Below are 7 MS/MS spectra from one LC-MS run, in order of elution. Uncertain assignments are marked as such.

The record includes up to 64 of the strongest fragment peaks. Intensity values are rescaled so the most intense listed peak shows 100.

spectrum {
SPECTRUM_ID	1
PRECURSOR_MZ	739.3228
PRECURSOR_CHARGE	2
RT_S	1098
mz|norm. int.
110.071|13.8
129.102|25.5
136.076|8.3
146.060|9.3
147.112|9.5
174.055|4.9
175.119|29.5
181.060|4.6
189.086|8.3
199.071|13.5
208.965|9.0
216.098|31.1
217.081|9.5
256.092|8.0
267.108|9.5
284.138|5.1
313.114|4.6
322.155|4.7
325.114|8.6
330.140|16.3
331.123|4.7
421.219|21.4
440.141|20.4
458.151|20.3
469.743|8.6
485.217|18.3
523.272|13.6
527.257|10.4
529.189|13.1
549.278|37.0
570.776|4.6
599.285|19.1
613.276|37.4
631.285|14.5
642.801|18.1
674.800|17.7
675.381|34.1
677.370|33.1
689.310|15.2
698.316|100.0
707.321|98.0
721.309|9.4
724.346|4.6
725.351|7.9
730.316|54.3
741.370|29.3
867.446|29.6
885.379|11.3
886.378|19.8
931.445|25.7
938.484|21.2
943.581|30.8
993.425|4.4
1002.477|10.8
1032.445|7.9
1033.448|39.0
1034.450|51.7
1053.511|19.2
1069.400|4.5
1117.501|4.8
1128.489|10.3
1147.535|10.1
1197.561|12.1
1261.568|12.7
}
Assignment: ESGSDAW(kyn)KQYM(ox)R
P(correct): 0.90
Mods: oxidation to kynurenine on W7 and oxidation on M11; Elemental formula: C61H92N18O23S; Monoisotopic mass: 1476.6303 Da; Measured neutral mass: 1476.631 Da
Peaks accounted for: 175.12 [y1]; 322.16 [y2]; 485.22 [y3]; 613.28 [y4]; 741.37 [y5]; 931.45 [y6]; 1002.48 [y7]; 1117.50 [y8]; 1261.57 [y10]; 631.29 [y10^2+]; 674.80 [y11^2+]; 217.08 [b2]; 993.43 [b9]; 421.22 [y3-CH4SO]; 549.28 [y4-CH4SO]; 677.37 [y5-CH4SO]; 724.35 [y5-NH3]; 867.45 [y6-CH4SO]; 938.48 [y7-CH4SO]; 1053.51 [y8-CH4SO]; 1197.56 [y10-CH4SO]; 599.29 [y10-CH4SO^2+]; 642.80 [y11-CH4SO^2+]; 199.07 [b2-H2O]; 256.09 [b3-H2O]; 458.15 [b5-H2O]; 529.19 [b6-H2O]; 189.09 [a2]; 707.32 [prec-CH4SO^2+]; 730.32 [prec-H2O^2+]; 331.12 [internal GSDA]; 136.08 [Imm-Y]

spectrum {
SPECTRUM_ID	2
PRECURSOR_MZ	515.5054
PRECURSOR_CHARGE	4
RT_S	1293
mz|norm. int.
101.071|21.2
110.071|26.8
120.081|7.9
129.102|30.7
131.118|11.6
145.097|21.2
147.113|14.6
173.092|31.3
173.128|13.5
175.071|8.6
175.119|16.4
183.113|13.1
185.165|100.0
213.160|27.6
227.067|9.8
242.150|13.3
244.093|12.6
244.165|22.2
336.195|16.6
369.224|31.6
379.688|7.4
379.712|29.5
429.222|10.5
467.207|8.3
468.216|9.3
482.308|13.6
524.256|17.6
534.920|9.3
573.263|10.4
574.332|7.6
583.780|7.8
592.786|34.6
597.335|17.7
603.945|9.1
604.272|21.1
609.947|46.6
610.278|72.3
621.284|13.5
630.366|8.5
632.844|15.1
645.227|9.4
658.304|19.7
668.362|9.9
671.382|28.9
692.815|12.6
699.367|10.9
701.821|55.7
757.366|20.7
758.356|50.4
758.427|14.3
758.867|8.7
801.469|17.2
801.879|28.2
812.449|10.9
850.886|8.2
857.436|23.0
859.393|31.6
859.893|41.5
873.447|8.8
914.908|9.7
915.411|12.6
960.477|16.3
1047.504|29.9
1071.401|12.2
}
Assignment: VLQDSLSMHSSDSPSRSPK as its M+1 isotope
P(correct): 0.99
Mods: none; Elemental formula: C84H140N26O32S; Monoisotopic mass: 2056.9848 Da; Measured neutral mass: 2057.992 Da (M+1 peak)
Peaks accounted for: 147.11 [y1]; 244.17 [y2]; 574.33 [y5]; 671.38 [y6]; 336.20 [y6^2+]; 379.71 [y7^2+]; 873.45 [y8]; 960.48 [y9]; 1047.50 [y10]; 524.26 [y10^2+]; 592.79 [y11^2+]; 658.30 [y12^2+]; 701.82 [y13^2+]; 468.22 [y13^3+]; 801.88 [y15^2+]; 534.92 [y15^3+]; 859.39 [y16^2+]; 573.26 [y16^3+]; 213.16 [b2]; 129.10 [y1-H2O]; 583.78 [y11-H2O^2+]; 692.82 [y13-H2O^2+]; 850.89 [y16-NH3^2+]; 914.91 [y17-NH3^2+]; 185.17 [a2]; 175.07 [internal SS]; 242.15 [internal LQ]; 244.09 [internal QD]; 101.07 [Imm-Q]; 110.07 [Imm-H]; 859.89 [y16^2+ isotope]; 915.41 [y17-NH3^2+ isotope]

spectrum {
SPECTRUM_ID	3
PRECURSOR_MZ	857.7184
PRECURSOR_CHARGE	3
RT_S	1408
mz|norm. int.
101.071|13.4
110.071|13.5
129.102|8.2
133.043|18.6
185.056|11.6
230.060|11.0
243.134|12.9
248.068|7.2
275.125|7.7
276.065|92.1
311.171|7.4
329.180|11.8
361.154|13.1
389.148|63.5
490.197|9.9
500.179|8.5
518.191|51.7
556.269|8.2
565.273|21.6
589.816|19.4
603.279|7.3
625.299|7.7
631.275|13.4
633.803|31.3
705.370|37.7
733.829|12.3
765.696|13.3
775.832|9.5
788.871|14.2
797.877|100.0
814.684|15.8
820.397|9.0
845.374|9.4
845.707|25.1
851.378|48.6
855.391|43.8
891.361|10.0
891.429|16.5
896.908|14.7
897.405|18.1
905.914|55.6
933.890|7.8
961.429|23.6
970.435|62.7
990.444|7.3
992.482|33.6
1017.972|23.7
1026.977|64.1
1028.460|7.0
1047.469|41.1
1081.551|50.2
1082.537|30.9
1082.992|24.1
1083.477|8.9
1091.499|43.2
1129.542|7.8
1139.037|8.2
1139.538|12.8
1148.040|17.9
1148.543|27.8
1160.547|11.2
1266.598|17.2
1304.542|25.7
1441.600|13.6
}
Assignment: C(cam)DLELETN(deam)GRDHHTADLC(cam)REK as its M+1 isotope
P(correct): 0.90
Mods: carbamidomethylation on C1, deamidation on N8 and carbamidomethylation on C18; Elemental formula: C102H164N34O40S2; Monoisotopic mass: 2569.1285 Da; Measured neutral mass: 2570.133 Da (M+1 peak)
Peaks accounted for: 705.37 [y5]; 820.40 [y6]; 891.43 [y7]; 992.48 [y8]; 1129.54 [y9]; 565.27 [y9^2+]; 1266.60 [y10]; 633.80 [y10^2+]; 797.88 [y13^2+]; 855.39 [y14^2+]; 905.91 [y15^2+]; 970.44 [y16^2+]; 1026.98 [y17^2+]; 1091.50 [y18^2+]; 1148.04 [y19^2+]; 765.70 [y19^3+]; 276.07 [b2]; 389.15 [b3]; 518.19 [b4]; 631.28 [b5]; 1304.54 [b11]; 1441.60 [b12]; 129.10 [y1-H2O]; 556.27 [y9-H2O^2+]; 788.87 [y13-H2O^2+]; 896.91 [y15-H2O^2+]; 897.41 [y15-NH3^2+]; 961.43 [y16-H2O^2+]; 1017.97 [y17-H2O^2+]; 1082.99 [y18-NH3^2+]; 1139.04 [y19-H2O^2+]; 1139.54 [y19-NH3^2+]; 500.18 [b4-H2O]; 133.04 [a1]; 248.07 [a2]; 361.15 [a3]; 490.20 [a4]; 603.28 [a5]; 851.38 [prec-H2O^3+]; 243.13 [internal LE]; 275.13 [internal HH]; 110.07 [Imm-H]; 1148.54 [y19^2+ isotope]

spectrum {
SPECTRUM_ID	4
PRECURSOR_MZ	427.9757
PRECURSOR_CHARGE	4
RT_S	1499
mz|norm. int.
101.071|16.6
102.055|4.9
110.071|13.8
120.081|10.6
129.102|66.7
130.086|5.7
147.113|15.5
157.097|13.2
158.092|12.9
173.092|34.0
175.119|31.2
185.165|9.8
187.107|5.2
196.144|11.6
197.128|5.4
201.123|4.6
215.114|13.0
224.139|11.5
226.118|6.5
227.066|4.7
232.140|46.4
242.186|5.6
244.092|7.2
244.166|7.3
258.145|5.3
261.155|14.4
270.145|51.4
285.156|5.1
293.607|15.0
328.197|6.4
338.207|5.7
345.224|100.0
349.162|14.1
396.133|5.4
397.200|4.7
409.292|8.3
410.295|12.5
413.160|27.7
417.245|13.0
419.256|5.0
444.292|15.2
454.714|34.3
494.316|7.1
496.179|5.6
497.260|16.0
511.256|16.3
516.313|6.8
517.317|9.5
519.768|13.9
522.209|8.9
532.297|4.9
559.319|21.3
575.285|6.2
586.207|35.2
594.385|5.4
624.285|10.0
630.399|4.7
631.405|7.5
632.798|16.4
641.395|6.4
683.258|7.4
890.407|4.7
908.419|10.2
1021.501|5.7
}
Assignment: GVQKHQDDLQDVIGR as its M+1 isotope
P(correct): 0.99
Mods: none; Elemental formula: C71H118N24O25; Monoisotopic mass: 1706.8700 Da; Measured neutral mass: 1707.874 Da (M+1 peak)
Peaks accounted for: 175.12 [y1]; 232.14 [y2]; 345.22 [y3]; 444.29 [y4]; 559.32 [y5]; 157.10 [b2]; 285.16 [b3]; 397.20 [b7^2+]; 908.42 [b8]; 454.71 [b8^2+]; 1021.50 [b9]; 511.26 [b9^2+]; 575.29 [b10^2+]; 632.80 [b11^2+]; 158.09 [y1-NH3]; 215.11 [y2-NH3]; 328.20 [y3-NH3]; 532.30 [b5-H2O]; 890.41 [b8-H2O]; 624.29 [b11-NH3^2+]; 129.10 [a2]; 244.09 [internal QD]; 496.18 [internal HQDD]; 101.07 [Imm-Q]; 110.07 [Imm-H]

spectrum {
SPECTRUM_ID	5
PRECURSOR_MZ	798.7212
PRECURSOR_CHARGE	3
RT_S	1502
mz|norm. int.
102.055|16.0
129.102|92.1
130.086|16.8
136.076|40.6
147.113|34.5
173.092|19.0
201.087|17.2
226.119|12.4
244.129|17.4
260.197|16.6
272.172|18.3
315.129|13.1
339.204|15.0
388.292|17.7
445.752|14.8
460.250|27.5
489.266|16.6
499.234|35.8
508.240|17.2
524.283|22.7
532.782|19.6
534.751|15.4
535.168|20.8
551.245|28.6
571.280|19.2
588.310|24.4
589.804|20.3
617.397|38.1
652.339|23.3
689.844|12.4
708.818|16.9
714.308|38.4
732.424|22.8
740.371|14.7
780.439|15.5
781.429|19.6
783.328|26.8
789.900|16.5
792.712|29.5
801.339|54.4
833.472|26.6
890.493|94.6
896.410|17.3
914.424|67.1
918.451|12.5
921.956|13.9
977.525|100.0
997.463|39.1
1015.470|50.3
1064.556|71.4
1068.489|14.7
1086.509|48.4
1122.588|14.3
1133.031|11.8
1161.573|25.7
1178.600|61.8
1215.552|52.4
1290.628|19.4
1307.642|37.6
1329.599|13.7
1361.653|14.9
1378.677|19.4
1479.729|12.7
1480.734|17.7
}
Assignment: KDSGYYSLTAENSSGTDTQKIK as its M+1 isotope
P(correct): 0.99
Mods: none; Elemental formula: C101H161N27O40; Monoisotopic mass: 2392.1394 Da; Measured neutral mass: 2393.142 Da (M+1 peak)
Peaks accounted for: 147.11 [y1]; 260.20 [y2]; 388.29 [y3]; 617.40 [y5]; 732.42 [y6]; 833.47 [y7]; 890.49 [y8]; 445.75 [y8^2+]; 977.53 [y9]; 489.27 [y9^2+]; 1064.56 [y10]; 532.78 [y10^2+]; 1178.60 [y11]; 589.80 [y11^2+]; 1307.64 [y12]; 1378.68 [y13]; 689.84 [y13^2+]; 1479.73 [y14]; 740.37 [y14^2+]; 921.96 [y17^2+]; 1133.03 [y21^2+]; 244.13 [b2]; 551.25 [b5]; 714.31 [b6]; 801.34 [b7]; 914.42 [b8]; 1015.47 [b9]; 508.24 [b9^2+]; 1086.51 [b10]; 1215.55 [b11]; 1329.60 [b12]; 708.82 [b13^2+]; 129.10 [y1-H2O]; 130.09 [y1-NH3]; 1161.57 [y11-NH3]; 1361.65 [y13-NH3]; 226.12 [b2-H2O]; 783.33 [b7-H2O]; 896.41 [b8-H2O]; 997.46 [b9-H2O]; 499.23 [b9-H2O^2+]; 1068.49 [b10-H2O]; 534.75 [b10-H2O^2+]; 792.71 [prec-NH3^3+]; 173.09 [internal TA]; 201.09 [internal AE]; 315.13 [internal AEN]; 102.06 [Imm-E]; 136.08 [Imm-Y]; 1480.73 [y14 isotope]

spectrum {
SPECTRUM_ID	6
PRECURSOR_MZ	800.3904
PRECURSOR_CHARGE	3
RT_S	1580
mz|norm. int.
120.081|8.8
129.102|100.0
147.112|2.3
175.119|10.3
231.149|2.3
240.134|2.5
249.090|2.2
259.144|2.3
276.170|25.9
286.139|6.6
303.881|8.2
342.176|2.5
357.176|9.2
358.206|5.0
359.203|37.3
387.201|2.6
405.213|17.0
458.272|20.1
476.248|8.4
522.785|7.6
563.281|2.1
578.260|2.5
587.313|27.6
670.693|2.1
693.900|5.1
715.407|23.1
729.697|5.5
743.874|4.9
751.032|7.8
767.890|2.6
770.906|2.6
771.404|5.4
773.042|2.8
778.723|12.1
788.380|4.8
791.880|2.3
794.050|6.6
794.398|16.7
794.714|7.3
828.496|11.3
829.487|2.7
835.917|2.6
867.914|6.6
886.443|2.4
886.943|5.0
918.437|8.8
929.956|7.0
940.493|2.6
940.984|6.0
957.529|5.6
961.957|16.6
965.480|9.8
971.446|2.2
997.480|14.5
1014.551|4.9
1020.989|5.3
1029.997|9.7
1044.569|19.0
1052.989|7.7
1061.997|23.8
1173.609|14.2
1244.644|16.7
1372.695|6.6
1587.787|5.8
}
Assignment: FKEASTM(ox)TNQAESEIKEVPSR as its M+1 isotope
P(correct): 0.99
Mods: oxidation on M7; Elemental formula: C100H164N28O38S; Monoisotopic mass: 2397.1482 Da; Measured neutral mass: 2398.149 Da (M+1 peak)
Peaks accounted for: 175.12 [y1]; 359.20 [y3]; 458.27 [y4]; 587.31 [y5]; 715.41 [y6]; 358.21 [y6^2+]; 828.50 [y7]; 957.53 [y8]; 1044.57 [y9]; 522.79 [y9^2+]; 1173.61 [y10]; 1244.64 [y11]; 1372.70 [y12]; 743.87 [y13^2+]; 1587.79 [y14]; 794.40 [y14^2+]; 867.91 [y15^2+]; 918.44 [y16^2+]; 961.96 [y17^2+]; 997.48 [y18^2+]; 1062.00 [y19^2+]; 751.03 [y20^3+]; 276.17 [b2]; 405.21 [b3]; 476.25 [b4]; 563.28 [b5]; 342.18 [y3-NH3]; 940.49 [y8-NH3]; 835.92 [y15-CH4SO^2+]; 886.44 [y16-CH4SO^2+]; 929.96 [y17-CH4SO^2+]; 965.48 [y18-CH4SO^2+]; 1030.00 [y19-CH4SO^2+]; 1052.99 [y19-H2O^2+]; 259.14 [b2-NH3]; 387.20 [b3-H2O]; 778.72 [prec-CH4SO^3+]; 794.05 [prec-H2O^3+]; 249.09 [internal TM(ox)]; 120.08 [Imm-F]; 886.94 [y16-CH4SO^2+ isotope]

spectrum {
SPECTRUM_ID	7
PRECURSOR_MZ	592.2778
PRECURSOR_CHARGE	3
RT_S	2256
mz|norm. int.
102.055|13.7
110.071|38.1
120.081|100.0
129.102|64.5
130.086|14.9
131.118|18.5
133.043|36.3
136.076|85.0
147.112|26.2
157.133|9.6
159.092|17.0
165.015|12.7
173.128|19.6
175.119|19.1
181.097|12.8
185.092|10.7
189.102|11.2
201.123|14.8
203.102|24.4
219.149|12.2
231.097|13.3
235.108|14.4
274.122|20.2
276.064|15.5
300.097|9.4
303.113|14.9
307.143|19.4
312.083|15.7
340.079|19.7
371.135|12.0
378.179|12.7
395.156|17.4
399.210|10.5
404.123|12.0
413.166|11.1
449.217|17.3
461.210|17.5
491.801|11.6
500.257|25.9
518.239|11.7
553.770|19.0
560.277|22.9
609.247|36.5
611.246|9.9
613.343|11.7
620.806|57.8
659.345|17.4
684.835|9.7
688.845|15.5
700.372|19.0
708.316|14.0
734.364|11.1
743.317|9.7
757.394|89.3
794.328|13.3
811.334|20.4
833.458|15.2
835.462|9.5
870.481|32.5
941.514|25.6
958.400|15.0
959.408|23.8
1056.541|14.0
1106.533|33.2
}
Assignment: IC(cam)DQW(ox)DALGSLTHSR
P(correct): 0.70
Close rivals: something unlisted - 0.30
Measured neutral mass: 1773.812 Da
Peaks accounted for: 175.12 [y1]; 399.21 [y3]; 500.26 [y4]; 613.34 [y5]; 700.37 [y6]; 757.39 [y7]; 870.48 [y8]; 941.51 [y9]; 1056.54 [y10]; 274.12 [b2]; 620.81 [y11-H2O^2+]; 684.84 [y12-H2O^2+]; 371.14 [b3-H2O]; 404.12 [internal C(cam)DQ]; 110.07 [Imm-H]; 133.04 [Imm-C(cam)]; 159.09 [Imm-W]

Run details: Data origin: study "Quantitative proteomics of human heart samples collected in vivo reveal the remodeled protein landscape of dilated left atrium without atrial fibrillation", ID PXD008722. The sample was taken from Homo sapiens. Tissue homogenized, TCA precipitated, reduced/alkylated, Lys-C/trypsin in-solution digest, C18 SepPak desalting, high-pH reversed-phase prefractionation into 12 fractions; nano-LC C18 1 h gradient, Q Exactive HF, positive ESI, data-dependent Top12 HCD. Conditions of this sample: material: right atrium biopsy; clinical group: mitral valve regurgitation; fraction: 1. Digestion protease: trypsin. Fragmentation used: HCD.